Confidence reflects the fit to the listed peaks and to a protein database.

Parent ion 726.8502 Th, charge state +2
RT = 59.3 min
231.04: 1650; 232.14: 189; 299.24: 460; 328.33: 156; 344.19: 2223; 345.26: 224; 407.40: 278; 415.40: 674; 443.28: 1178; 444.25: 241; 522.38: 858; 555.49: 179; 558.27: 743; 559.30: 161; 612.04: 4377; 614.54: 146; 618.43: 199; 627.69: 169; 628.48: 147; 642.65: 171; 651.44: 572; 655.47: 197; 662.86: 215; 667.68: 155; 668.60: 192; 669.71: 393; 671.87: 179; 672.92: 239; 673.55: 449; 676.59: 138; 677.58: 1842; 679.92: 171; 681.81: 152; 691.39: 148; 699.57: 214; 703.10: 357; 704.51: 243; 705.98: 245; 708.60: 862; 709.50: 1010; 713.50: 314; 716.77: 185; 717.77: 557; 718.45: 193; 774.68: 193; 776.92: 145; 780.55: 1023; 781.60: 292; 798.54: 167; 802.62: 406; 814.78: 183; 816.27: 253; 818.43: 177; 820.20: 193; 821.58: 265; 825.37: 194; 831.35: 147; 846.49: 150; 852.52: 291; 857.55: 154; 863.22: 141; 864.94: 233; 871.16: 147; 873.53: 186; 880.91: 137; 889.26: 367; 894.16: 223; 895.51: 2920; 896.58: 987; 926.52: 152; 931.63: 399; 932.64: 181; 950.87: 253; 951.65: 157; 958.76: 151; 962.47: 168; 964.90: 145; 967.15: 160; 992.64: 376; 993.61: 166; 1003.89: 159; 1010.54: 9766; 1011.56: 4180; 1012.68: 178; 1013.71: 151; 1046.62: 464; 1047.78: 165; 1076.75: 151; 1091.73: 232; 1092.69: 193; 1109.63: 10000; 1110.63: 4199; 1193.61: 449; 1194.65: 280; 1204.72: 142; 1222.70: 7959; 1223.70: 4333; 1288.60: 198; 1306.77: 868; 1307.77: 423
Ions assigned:
mz,ion
231.04,b(2)
344.19,b(3)
407.40,y(3)
415.40,a(4)
443.28,b(4)
444.25,b(4) isotope
522.38,y(4)
558.27,b(5)
559.30,b(5) isotope
612.04,y(10)++
651.44,y(5)
673.55,b(6)
677.58,y(11)++
780.55,y(6)
781.60,y(6) isotope
802.62,b(7)
895.51,y(7)
896.58,y(7) isotope
931.63,b(8)
932.64,b(8) isotope
992.64,y(8)-H2O
993.61,y(8)-H2O isotope
1010.54,y(8)
1011.56,y(8) isotope
1046.62,b(9)
1047.78,b(9) isotope
1091.73,y(9)-H2O
1092.69,y(9)-H2O isotope
1109.63,y(9)
1110.63,y(9) isotope
1193.61,b(10)
1194.65,b(10) isotope
1222.70,y(10)
1223.70,y(10) isotope
1306.77,b(11)
1307.77,b(11) isotope
Match: VMIVDDEEDFLK (confidence 99%)
Modifications: none
Mass error: +0.3 ppm
Share of listed intensity explained: 82%
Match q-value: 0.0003
Precursor neutral mass: 1451.686 Da

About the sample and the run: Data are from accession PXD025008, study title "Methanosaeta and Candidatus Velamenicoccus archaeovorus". The sample: run type: fraction series; organism: Methanosaeta and Candidatus Velamenicoccus archaeovorus (enrichment culture); material: cells; medium: methanogenic medium with limonene as carbon source; fraction: gel slice 10. The peptides result from digestion with trypsin. These are CID spectra acquired on LTQ Orbitrap Velos. Fragments were measured at unit resolution, so match them within 0.5 m/z.